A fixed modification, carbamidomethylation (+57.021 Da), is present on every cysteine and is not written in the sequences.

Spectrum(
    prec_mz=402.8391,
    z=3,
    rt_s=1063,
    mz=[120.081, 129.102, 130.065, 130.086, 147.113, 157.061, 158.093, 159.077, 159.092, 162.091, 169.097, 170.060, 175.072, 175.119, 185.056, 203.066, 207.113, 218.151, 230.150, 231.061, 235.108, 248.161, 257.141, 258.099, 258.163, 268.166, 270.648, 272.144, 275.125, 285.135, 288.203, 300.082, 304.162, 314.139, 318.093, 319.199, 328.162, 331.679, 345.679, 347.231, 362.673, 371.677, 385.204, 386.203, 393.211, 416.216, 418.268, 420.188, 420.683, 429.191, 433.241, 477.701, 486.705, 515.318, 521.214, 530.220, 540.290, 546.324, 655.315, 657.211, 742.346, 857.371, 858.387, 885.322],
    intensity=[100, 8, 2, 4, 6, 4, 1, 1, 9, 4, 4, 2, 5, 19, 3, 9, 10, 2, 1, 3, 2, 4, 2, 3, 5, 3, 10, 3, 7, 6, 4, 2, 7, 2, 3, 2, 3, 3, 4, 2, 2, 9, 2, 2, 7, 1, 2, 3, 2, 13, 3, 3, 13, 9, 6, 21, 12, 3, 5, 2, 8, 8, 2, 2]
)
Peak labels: 120.081 = imm. F, 158.093 = y1-17, 175.072 = int SD-28, 175.119 = y1, 185.056 = int SD-18, 203.066 = int SD, 207.113 = a2, 231.061 = int DD, 235.108 = b2, 270.648 = y4(2+), 300.082 = int SDD-18, 304.162 = y2, 318.093 = int SDD, 328.162 = y5(2+), 362.673 = y6-18(2+), 371.677 = y6(2+), 386.203 = y3-17, 420.188 = y7-18(2+), 429.191 = y7(2+), 477.701 = y8-18(2+), 486.705 = y8(2+), 521.214 = y9-18(2+), 530.220 = y9(2+), 540.290 = y4, 655.315 = y5, 742.346 = y6, 857.371 = y7
Assignment: FSDDSDHVER, almost certain, 99%
PTMs: none | Elemental formula: C49H71N15O21 | Intensity explained: 68% | Measured neutral mass: 1205.495 Da | Residues the ladder does not order: H7-V8

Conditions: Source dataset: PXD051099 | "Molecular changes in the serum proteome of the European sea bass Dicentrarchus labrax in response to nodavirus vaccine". Sample origin: Dicentrarchus labrax. enzyme=trypsin. The measurements were made on Orbitrap Exploris 480.